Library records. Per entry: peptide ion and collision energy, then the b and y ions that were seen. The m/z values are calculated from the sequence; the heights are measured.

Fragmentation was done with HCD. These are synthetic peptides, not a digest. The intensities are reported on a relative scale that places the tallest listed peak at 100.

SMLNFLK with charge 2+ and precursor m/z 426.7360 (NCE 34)
(147.113,39) = y1
(219.080,29) = b2
(260.197,49) = y2
(261.158,4) = y4^2
(332.164,1) = b3
(407.265,43) = y3
(521.308,42) = y4
(634.392,100) = y5
(765.433,9) = y6

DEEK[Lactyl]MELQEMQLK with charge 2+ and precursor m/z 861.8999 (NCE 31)
(147.113,49) = y1
(245.077,100) = b2
(260.197,49) = y2
(374.119,49) = b3
(388.255,36) = y3
(388.702,5) = y6^2
(445.244,2) = y7^2
(474.205,11) = b7^2
(519.296,51) = y4
(574.235,71) = b4
(648.339,35) = y5
(675.344,3) = y10^2
(705.276,13) = b5
(776.397,53) = y6
(834.319,13) = b6
(889.481,34) = y7
(947.403,7) = b7
(1018.524,51) = y8
(1075.461,5) = b8
(1149.564,52) = y9
(1204.504,1) = b9
(1349.680,7) = y10
(1576.687,1) = b12

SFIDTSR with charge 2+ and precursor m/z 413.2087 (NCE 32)
(175.119,23) = y1
(235.108,30) = b2
(262.151,2) = y2
(296.158,5) = y5^2
(348.192,2) = b3
(363.199,34) = y3
(369.693,1) = y6^2
(463.219,1) = b4
(478.226,60) = y4
(591.310,100) = y5
(738.378,3) = y6

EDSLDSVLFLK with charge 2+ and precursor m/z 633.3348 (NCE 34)
(147.113,37) = y1
(245.077,25) = b2
(260.197,35) = y2
(332.109,18) = b3
(407.265,54) = y3
(520.349,34) = y4
(619.418,11) = y5
(706.450,49) = y6
(821.477,100) = y7
(859.404,2) = b8
(934.561,19) = y8
(1021.593,26) = y9
(1136.620,3) = y10

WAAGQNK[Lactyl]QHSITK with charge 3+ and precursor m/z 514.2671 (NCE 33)
(147.113,71) = y1
(248.160,98) = y2
(258.124,46) = b2
(293.171,5) = y5^2
(329.161,4) = b3
(361.245,16) = y3
(448.277,57) = y4
(514.280,65) = y8^2
(578.309,11) = y9^2
(585.336,50) = y5
(606.820,87) = y10^2
(628.284,10) = b6
(642.339,94) = y11^2
(677.857,100) = y12^2
(713.394,36) = y6
(913.510,32) = y7
(1027.553,60) = y8
(1212.633,13) = y10

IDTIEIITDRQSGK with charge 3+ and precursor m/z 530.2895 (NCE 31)
(147.113,18) = y1
(204.134,21) = y2
(229.118,85) = b2
(288.167,8) = y5^2
(291.166,12) = y3
(330.166,37) = b3
(345.680,1) = y6^2
(396.204,14) = y7^2
(419.225,4) = y4
(443.250,2) = b4
(452.746,25) = y8^2
(509.288,40) = y9^2
(572.293,13) = b5
(573.809,100) = y10^2
(575.326,25) = y5
(630.351,44) = y11^2
(680.875,81) = y12^2
(685.377,4) = b6
(690.353,19) = y6
(693.367,1) = b12^2
(721.878,1) = b13^2
(738.389,87) = y13^2
(791.401,75) = y7
(904.485,76) = y8
(1014.535,1) = b9
(1017.569,34) = y9
(1146.611,47) = y10
(1259.695,2) = y11

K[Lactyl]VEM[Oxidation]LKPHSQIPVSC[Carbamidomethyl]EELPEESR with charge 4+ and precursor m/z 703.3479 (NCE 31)
(175.119,26) = y1
(262.151,12) = y2
(300.192,11) = b2
(309.148,31) = y5^2
(365.690,2) = y6^2
(391.194,11) = y3
(520.236,3) = y4
(526.284,1) = b8^2
(569.800,2) = b9^2
(617.289,100) = y5
(633.829,12) = b10^2
(665.314,6) = y17^3
(689.354,4) = b5
(690.371,41) = b11^2
(716.325,5) = y12^2
(730.373,16) = y6
(738.898,2) = b12^2
(764.385,1) = b19^3
(788.432,38) = b13^2
(807.399,1) = b20^3
(831.948,7) = b14^2
(836.896,4) = y14^2
(837.733,2) = y21^3
(859.416,6) = y7
(911.963,6) = b15^2
(948.941,3) = y16^2
(988.458,5) = y8
(1061.515,5) = y18^2
(1118.057,13) = y19^2
(1275.117,1) = b21^2
(1379.735,5) = b11

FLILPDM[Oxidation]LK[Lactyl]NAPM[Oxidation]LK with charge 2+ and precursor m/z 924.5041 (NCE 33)
(147.113,3) = y1
(260.197,4) = y2
(261.160,100) = b2
(374.244,26) = b3
(407.232,2) = y3
(487.328,1) = b4
(504.285,26) = y4
(575.322,8) = y5
(681.344,9) = y11^2
(689.365,11) = y6
(737.886,4) = y12^2
(889.481,7) = y7
(1002.565,4) = y8
(1149.601,3) = y9
(1264.628,3) = y10
(1361.680,15) = y11
(1474.764,2) = y12

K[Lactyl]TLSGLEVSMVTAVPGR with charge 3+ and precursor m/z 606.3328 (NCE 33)
(175.119,100) = y1
(302.171,73) = b2
(329.193,36) = y3
(415.255,8) = b3
(428.262,39) = y4
(450.755,10) = b8^2
(499.299,43) = y5
(600.346,78) = y6
(609.326,17) = b11^2
(658.356,16) = y13^2
(672.393,9) = b6
(699.415,41) = y7
(758.414,16) = y15^2
(801.435,27) = b7
(830.455,13) = y8
(917.487,18) = y9
(1016.556,13) = y10
(1118.576,8) = b10